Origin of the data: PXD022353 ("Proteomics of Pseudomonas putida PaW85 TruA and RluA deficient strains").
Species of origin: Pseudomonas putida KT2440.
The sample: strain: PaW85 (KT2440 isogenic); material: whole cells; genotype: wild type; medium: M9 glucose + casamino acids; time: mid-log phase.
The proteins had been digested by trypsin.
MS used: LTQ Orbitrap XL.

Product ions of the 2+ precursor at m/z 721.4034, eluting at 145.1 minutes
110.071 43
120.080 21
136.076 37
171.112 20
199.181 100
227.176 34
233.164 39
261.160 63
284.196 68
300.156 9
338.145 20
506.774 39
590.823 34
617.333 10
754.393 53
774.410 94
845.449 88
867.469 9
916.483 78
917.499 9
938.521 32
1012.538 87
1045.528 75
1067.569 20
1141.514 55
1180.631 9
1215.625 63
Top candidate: LIGLEAAGGDAIVSR - 65%; else LIGLEAAGGDALVSR - 25%
I/L variants: identical fragment masses.
Neutral mass: 1440.792 Da
Assigned peaks under the best match: y8 at 774.410; y9 at 845.449; y10 at 916.483; y11 at 1045.528; y13 at 1215.625; b2 at 227.176; b3 at 284.196; a2 at 199.181; internal-IG at 171.112; internal-GLE at 300.156